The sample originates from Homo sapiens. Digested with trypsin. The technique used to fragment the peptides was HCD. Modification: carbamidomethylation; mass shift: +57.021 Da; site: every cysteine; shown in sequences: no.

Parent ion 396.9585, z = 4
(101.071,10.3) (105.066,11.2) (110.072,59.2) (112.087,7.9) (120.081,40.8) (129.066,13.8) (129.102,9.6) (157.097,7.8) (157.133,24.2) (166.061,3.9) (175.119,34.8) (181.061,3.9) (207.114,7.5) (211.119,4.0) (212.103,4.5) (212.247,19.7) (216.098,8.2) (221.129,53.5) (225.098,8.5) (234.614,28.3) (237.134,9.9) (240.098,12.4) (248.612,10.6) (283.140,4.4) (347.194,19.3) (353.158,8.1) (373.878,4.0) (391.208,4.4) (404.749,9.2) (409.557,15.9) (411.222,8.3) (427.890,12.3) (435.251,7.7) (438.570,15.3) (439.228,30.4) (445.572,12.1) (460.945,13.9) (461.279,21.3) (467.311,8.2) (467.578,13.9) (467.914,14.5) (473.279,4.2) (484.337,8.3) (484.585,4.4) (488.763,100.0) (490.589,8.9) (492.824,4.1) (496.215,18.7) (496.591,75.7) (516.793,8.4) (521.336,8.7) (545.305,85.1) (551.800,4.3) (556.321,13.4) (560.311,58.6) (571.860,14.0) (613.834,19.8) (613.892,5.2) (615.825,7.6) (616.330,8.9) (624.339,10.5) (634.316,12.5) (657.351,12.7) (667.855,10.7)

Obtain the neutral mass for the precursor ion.
From (m/z − 1.00728) × 4 we get 1583.805 Da.

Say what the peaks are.
y1+ +R: 175.119
y6+: 634.316
y8++ +SR: 439.228
y9++ +V: 488.763
y10++ +L: 545.305
y11++ +H: 613.834
y11+++: 409.557
y12++ +S: 657.351
y12+++: 438.570
y13+++ +S: 467.578
y14+++ +S: 496.591
b5+: 496.215
b5++: 248.612
a2+: 157.097
SH internal: 225.098
immonium H: 110.072
immonium R-NH3: 112.087
y13+++ iso1: 467.914

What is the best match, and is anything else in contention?
PSSSHLVSRPSTSSR - 99%

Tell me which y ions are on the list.
y1, y6, y8, y9, y10, y11, y12, y13 and y14.

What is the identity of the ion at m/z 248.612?
The signal at m/z 248.612 is annotated b5++: the first 5 residues (PSSSH), charge 2+.

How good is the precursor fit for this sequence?
Calculated m/z: 396.9577; error: +2.1 ppm.

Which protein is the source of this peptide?
E3 ubiquitin-protein ligase Mdm2 (MDM2, Q00987), residues 147 to 161.